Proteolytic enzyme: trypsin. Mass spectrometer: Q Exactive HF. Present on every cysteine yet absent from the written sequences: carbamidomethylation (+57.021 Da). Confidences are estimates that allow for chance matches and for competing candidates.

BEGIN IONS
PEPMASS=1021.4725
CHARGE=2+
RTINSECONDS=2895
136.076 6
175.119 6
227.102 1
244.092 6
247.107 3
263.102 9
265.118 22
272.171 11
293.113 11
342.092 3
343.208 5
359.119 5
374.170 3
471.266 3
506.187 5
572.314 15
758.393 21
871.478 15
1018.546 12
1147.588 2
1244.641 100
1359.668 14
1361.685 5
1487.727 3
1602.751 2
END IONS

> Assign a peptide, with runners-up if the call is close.
QYFDEDPEFLWTQAPR - 0.99

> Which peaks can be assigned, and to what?
m/z 136.076: imm. Y
m/z 175.119: y1
m/z 227.102: PE internal
m/z 263.102: FD internal
m/z 272.171: y2
m/z 343.208: y3
m/z 374.170: PEF internal
m/z 471.266: y4
m/z 572.314: y5
m/z 758.393: y6
m/z 871.478: y7
m/z 1018.546: y8
m/z 1147.588: y9
m/z 1244.641: y10
m/z 1359.668: y11

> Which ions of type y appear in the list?
y1, y2, y3, y4, y5, y6, y7, y8, y9, y10 and y11.

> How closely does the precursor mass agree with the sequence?
The theoretical value, m/z 1021.4682, yields a relative error of +4.3 ppm.